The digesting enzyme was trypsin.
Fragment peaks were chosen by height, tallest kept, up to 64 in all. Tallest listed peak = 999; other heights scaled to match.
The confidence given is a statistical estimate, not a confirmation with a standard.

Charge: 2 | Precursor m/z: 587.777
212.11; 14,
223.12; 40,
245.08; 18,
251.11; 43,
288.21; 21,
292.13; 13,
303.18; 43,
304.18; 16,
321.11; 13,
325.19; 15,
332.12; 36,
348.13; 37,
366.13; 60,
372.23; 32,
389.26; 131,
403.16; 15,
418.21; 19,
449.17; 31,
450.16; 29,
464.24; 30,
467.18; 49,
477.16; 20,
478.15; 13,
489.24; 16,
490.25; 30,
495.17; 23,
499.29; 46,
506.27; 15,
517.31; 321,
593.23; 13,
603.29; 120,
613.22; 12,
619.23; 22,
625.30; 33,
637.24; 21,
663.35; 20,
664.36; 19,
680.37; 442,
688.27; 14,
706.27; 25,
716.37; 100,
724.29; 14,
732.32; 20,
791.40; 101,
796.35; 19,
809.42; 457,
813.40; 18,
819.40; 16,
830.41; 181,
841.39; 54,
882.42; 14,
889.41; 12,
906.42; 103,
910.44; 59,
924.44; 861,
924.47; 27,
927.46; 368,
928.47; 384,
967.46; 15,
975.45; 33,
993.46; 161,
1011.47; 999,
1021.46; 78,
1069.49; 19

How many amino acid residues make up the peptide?
The peptide has 9 residues.

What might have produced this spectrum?
YSDEYQTLR
Probability: 0.99

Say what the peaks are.
288.21,y2
389.26,y3
517.31,y4
680.37,y5
809.42,y6
924.44,y7
1011.47,y8
366.13,b3
495.17,b4
372.23,y3-NH3
663.35,y5-NH3
791.40,y6-H2O
906.42,y7-H2O
993.46,y8-H2O
348.13,b3-H2O
477.16,b4-H2O
467.18,a4
506.27,internal YQTL

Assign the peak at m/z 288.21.
You are looking at y2 at m/z 288.21, which corresponds to the last 2 residues (LR), charge 1+.

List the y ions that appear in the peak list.
y2, y3, y4, y5, y6, y7 and y8.